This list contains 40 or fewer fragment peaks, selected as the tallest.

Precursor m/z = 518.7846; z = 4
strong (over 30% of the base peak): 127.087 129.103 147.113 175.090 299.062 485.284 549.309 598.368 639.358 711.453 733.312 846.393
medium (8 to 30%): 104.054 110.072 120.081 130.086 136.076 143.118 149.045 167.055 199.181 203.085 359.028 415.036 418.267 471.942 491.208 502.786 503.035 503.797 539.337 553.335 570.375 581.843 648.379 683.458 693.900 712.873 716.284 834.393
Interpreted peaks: 147.113 is y1 +K | 418.267 is y4 +ATV | 549.309 is y5 +M | 648.379 is y6 +V | 503.797 is b10++ | 553.335 is b11++ +V | 581.843 is b12++ +G | 639.358 is b13++ +D | 712.873 is b14++ +M(+15.99) | 129.103 is y1-H2O | 130.086 is y1-NH3 | 502.786 is p-CH4SO++++ | 104.054 is imm(M) | 503.035 is p-CH4SO++++ iso1
Rank 1: GRLNRLPAAGVGDM(+15.99)VMATVK
Estimated probability: 90%
Alternative assignments: none in contention
Molecular formula: C87H154N28O26S2 | Precursor mass error: +3.0 ppm | Backbone bonds with an ion: 8 of 19 | Order not shown by the fragments: G1-G10, A17-V19

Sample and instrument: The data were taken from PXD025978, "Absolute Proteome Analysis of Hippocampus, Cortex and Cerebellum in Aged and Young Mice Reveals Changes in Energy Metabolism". The biological material was derived from Mus musculus. Sample details: strain: C57BL/10J; extract: SDS lysate, MED FASP LysC and trypsin digest. Protein digestion was performed with trypsin. Note that the data were acquired on Q Exactive HF with HCD fragmentation.